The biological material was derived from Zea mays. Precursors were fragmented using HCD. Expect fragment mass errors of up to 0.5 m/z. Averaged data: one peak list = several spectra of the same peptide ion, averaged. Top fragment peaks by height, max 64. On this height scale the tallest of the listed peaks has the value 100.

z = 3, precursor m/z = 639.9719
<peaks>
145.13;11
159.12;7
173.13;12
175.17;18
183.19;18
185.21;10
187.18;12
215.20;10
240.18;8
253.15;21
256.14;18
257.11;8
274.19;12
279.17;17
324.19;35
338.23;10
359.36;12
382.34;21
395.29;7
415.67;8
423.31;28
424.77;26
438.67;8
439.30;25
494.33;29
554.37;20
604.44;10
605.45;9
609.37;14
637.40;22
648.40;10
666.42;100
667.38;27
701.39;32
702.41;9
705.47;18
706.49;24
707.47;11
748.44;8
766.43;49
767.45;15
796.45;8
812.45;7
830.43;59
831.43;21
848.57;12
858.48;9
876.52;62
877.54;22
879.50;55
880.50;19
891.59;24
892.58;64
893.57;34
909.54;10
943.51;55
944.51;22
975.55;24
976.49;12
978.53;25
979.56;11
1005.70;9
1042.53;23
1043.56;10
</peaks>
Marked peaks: 175.17 (y1) | 253.15 (b2) | 324.19 (b3) | 338.23 (y2) | 382.34 (b8(2+)) | 395.29 (a4) | 423.31 (b4) | 438.67 (b9(2+)) | 439.30 (y3) | 494.33 (b5) | 554.37 (y4) | 609.37 (b6 or b12(2+)) | 648.40 (b7-H2O) | 666.42 (b7) | 667.38 (b7 13C) | 701.39 (y5) | 702.41 (y5 13C) | 748.44 (y13(2+)) | 812.45 (y6-H2O) | 830.43 (y6) | 831.43 (y6 13C) | 858.48 (b9-H2O) | 876.52 (b9) | 877.54 (b9 13C) | 943.51 (y7) | 944.51 (y7 13C) | 975.55 (b10) | 976.49 (b10 13C) | 1042.53 (y8) | 1043.56 (y8 13C)
First choice: DHAVAN[Deamidated]GPIVLEM[Oxidation]DTYR 0.99
Matched intensity: 55%
Bond coverage: 14 of 16
Residues the ladder does not order: D1-H2, N6-G7